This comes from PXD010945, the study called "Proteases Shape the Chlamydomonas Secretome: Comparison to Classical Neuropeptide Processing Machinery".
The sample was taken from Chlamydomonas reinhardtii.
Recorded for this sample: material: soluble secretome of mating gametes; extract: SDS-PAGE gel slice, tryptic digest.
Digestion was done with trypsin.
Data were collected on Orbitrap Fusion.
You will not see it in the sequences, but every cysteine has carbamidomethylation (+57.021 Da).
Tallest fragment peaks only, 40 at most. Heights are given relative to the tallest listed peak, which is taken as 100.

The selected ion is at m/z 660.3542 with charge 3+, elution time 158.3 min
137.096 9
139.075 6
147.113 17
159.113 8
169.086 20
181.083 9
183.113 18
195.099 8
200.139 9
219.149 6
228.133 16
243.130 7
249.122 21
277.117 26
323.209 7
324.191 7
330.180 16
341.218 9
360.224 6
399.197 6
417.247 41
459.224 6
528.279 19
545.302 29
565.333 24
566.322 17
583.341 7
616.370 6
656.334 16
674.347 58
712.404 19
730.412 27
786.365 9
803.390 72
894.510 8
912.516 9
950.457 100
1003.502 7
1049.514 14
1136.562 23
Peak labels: 147.113 (y1) | 200.139 (a2) | 228.133 (b2) | 249.122 (int EF-CO) | 277.117 (int EF) | 323.209 (b3-H2O) | 324.191 (b3-NH3) | 341.218 (b3) | 360.224 (y4) | 417.247 (y5) | 528.279 (y6-NH3) | 545.302 (y6) | 565.333 (b5-H2O) | 566.322 (b5-NH3) | 583.341 (b5) | 656.334 (y7-H2O) | 674.347 (y7) | 712.404 (b6-H2O) | 730.412 (b6) | 786.365 (y8-NH3) | 803.390 (y8) | 912.516 (b8-H2O) | 950.457 (y9) | 1049.514 (y10) | 1136.562 (y11)
Assignment: QVLLEFLSVFEEQGGGVK (prob. 0.99)
PTMs: none | Formula: C91H143N21O28 | Calculated mass: 1978.0411 Da | Explained intensity: 81% | Protein match: EF-hand domain-containing protein (CHLRE_03g197500v5, A0A2K3DYQ5) | Location: 271-288 | Protein's organism: Chlamydomonas reinhardtii | Neutral mass: 1978.041 Da